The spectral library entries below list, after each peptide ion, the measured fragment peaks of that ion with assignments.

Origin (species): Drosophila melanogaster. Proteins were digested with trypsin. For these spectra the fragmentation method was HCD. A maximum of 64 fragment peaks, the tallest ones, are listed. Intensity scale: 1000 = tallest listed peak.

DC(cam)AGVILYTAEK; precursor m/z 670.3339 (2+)
(110.0722) 175
(115.0511) 135
(120.0815) 268
(129.1030) 707 <y1-H2O>
(130.0658) 120
(130.0869) 162 <y1-NH3>
(133.0614) 933
(136.0764) 243 <Y immonium>
(141.1030) 370
(143.1186) 189
(147.1135) 459 <y1>
(159.0771) 184
(159.0925) 166
(169.0979) 386
(171.1136) 139
(171.1500) 600
(175.1199) 168
(183.1134) 134
(185.0569) 459
(185.1658) 165
(187.1451) 141
(199.1450) 191
(226.0831) 201
(226.1197) 131
(228.1350) 143 <internal-AGV>
(232.0761) 123
(244.0933) 129
(246.1256) 114
(248.0712) 225 <a2>
(256.0938) 624
(258.1465) 114 <y2-H2O>
(259.0393) 218
(270.1824) 132 <internal-GVI>
(276.0661) 791 <b2>
(276.1572) 124 <y2>
(284.1254) 173
(303.4039) 749
(347.1040) 291 <b3>
(347.1946) 254 <y3>
(387.0985) 157
(404.1252) 497 <b4>
(412.1846) 174
(442.2798) 292
(448.2418) 360 <y4>
(503.1939) 191 <b5>
(503.2849) 186
(541.3483) 146
(570.8194) 521
(611.3058) 520 <y5>
(616.3687) 139
(674.7335) 223
(724.3909) 526 <y6>
(729.4540) 219
(837.4754) 1000 <y7>
(856.4921) 158
(857.5124) 259
(898.5692) 116
(918.4773) 133
(936.5423) 202 <y8>
(972.5406) 689
(993.5662) 780 <y9>
(1043.5792) 451
(1064.6049) 682 <y10>
(1140.6279) 278
Probability correct: 99%

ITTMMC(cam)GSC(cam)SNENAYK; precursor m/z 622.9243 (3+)
(104.0537) 280 <M immonium>
(110.0721) 124
(120.0816) 145
(129.1030) 652 <y1-H2O>
(130.0870) 342 <y1-NH3>
(132.0662) 1000
(133.0438) 314 <C(cam) immonium>
(136.0763) 274 <Y immonium>
(142.1232) 167
(147.1136) 525 <y1>
(157.0977) 143
(170.1184) 288
(173.1290) 125
(175.1197) 232
(185.0928) 126
(187.1450) 380 <a2>
(197.0928) 132
(197.1293) 189 <b2-H2O>
(203.1034) 124
(204.1355) 433
(205.1014) 166
(210.0260) 170
(215.1037) 118
(215.1401) 375 <b2>
(226.1192) 140
(233.0962) 172
(268.1303) 203
(285.1821) 398
(286.1412) 231
(298.1779) 257 <b3-H2O>
(303.1915) 397
(303.3952) 499
(310.1772) 157 <y2>
(381.2136) 124 <y3>
(429.2168) 141 <b4-H2O>
(495.2584) 153 <y4>
(515.2363) 115
(522.3173) 534
(561.3193) 219
(594.3755) 376
(641.3385) 204
(649.3688) 156
(662.3499) 163
(675.6168) 122
(713.4791) 152
(738.3434) 122 <y6>
(739.3306) 140
(740.3253) 211
(746.4195) 165
(781.4649) 345
(781.9647) 672
(797.3787) 227
(825.3792) 459 <y7>
(850.4531) 141
(854.4065) 152
(857.4464) 123
(898.4221) 255
(942.5074) 165
(985.4092) 183 <y8>
(1013.5806) 151
(1029.4659) 172
(1041.5692) 154
(1129.4608) 207 <y10>
(1174.6759) 111
Probability correct: 99%

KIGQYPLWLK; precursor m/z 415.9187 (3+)
(102.0558) 16
(103.8532) 16
(119.0498) 67
(120.0814) 73
(129.1029) 260 <y1-H2O>
(130.0658) 32
(130.0869) 66 <y1-NH3>
(136.0703) 31
(136.0764) 1000 <Y immonium>
(143.1185) 29
(146.8906) 15
(147.1135) 112 <y1>
(159.0924) 105 <W immonium>
(175.1198) 40
(183.1500) 83 <internal-PL-CO>
(186.0880) 57 <internal-GQ>
(195.1135) 50
(200.1402) 38
(202.1082) 23
(211.1451) 123 <internal-PL>
(212.1395) 25
(214.1928) 23 <a2>
(224.1761) 16 <b2-H2O>
(242.1877) 47 <b2>
(247.1449) 47
(252.1353) 120
(260.1979) 115 <y2>
(261.8923) 16
(269.1621) 69
(272.1770) 75 <internal-LW-CO>
(278.0905) 16
(299.1723) 20 <internal-IGQ>
(299.2095) 20 <b3>
(300.1724) 93 <internal-LW>
(303.3962) 195
(304.1297) 20
(316.2361) 54
(328.7107) 35 <y5 2+>
(349.1521) 22 <internal-GQY>
(360.2305) 19
(365.2207) 120
(382.2460) 39
(393.2147) 23
(397.2253) 201 <internal-PLW>
(399.2735) 39 <a4>
(407.6901) 22
(410.2409) 151 <y6 2+>
(413.2585) 24 <internal-LWL>
(427.2696) 117 <b4>
(446.2784) 203 <y3>
(449.2997) 19
(482.3145) 37
(510.3093) 57 <internal-PLWL>
(559.3637) 140 <y4>
(562.3370) 67 <a5>
(572.4911) 19
(573.3087) 49 <b5-NH3>
(590.3327) 109 <b5>
(645.4100) 19
(656.4152) 350 <y5>
(673.8259) 32
(673.8885) 35
(862.4211) 18
(903.3600) 16
Probability correct: 99%

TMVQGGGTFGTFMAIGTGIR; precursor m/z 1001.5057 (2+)
(101.0718) 217 <Q immonium>
(110.0718) 86
(120.0814) 227 <F immonium>
(122.1322) 112
(129.1030) 207
(130.0863) 81
(136.0764) 217
(147.1131) 93
(157.0978) 264
(173.1292) 393
(175.1197) 266 <y1>
(183.1497) 86
(186.0880) 83 <internal-QG>
(201.1245) 357
(205.1015) 729 <a2>
(211.1450) 113
(212.1034) 113
(228.1353) 333 <internal-VQ>
(228.6970) 85
(233.0965) 1000 <b2>
(233.1299) 215
(255.5672) 85
(261.1241) 83
(272.1241) 85
(294.8395) 86
(303.3929) 811
(303.4144) 188
(325.1882) 88
(332.1658) 257 <b3>
(345.2251) 156 <y3>
(366.1413) 101
(367.2004) 111
(376.1522) 95
(382.1777) 85
(394.7755) 85
(420.1891) 115
(446.2737) 100 <y4>
(474.2430) 85
(503.2958) 615 <y5>
(542.4727) 80
(616.3807) 309 <y6>
(674.9945) 103
(675.0474) 131
(687.4153) 409 <y7>
(727.3495) 94
(746.3290) 86
(818.4556) 272 <y8>
(856.4639) 92
(949.4639) 138
(965.5278) 254 <y9>
(1066.5760) 168 <y10>
(1067.4364) 83
(1123.5985) 681 <y11>
(1125.5881) 98
(1153.5320) 95
(1191.7305) 91
(1240.5897) 104
(1270.6646) 560 <y12>
(1371.7219) 159 <y13>
(1428.7368) 188 <y14>
(1485.7501) 253 <y15>
(1542.7744) 605 <y16>
(1653.8073) 183 <y17-NH3>
(1670.8311) 146 <y17>
Probability correct: 99%

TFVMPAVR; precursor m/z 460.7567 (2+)
(101.0717) 66
(104.0536) 22 <M immonium>
(120.0814) 154 <F immonium>
(129.1028) 23
(130.0657) 46
(132.0813) 95
(133.0612) 42
(144.0813) 49
(147.1133) 20
(149.0715) 119
(155.1184) 22
(159.0922) 314
(160.0763) 25
(169.0978) 39 <internal-PA>
(170.0606) 299
(170.0972) 23
(175.1196) 220 <y1>
(176.1079) 34
(177.1030) 44
(187.0875) 23
(203.1219) 54
(210.6933) 44
(210.7078) 69
(210.7171) 31
(210.7260) 22
(218.1006) 76
(219.1497) 37 <internal-FV-CO>
(221.1292) 1000 <a2>
(221.6431) 21 <y4 2+>
(225.1030) 56
(229.1192) 26
(230.1228) 28
(231.1161) 28 <b2-H2O>
(231.1711) 30
(242.1301) 43
(244.0934) 30
(247.1453) 28 <internal-FV>
(249.1242) 438 <b2>
(257.1618) 22 <y2-NH3>
(268.1664) 32 <internal-PAV>
(271.1766) 39
(273.1064) 76
(288.2037) 45
(290.1331) 71
(298.1407) 20
(301.1021) 28
(303.4082) 21
(348.1929) 95 <b3>
(387.2722) 35
(398.1176) 23
(399.2074) 20 <internal-VMPA>
(425.2518) 83 <y4-NH3>
(442.2786) 446 <y4>
(488.3206) 244
(556.2932) 22 <y5-NH3>
(563.3564) 18
(573.3196) 401 <y5>
(585.3376) 35
(603.3483) 430
(672.3886) 806 <y6>
(676.4403) 31
(734.3892) 368
(789.3961) 37
(819.4567) 26 <y7>
Probability correct: 99%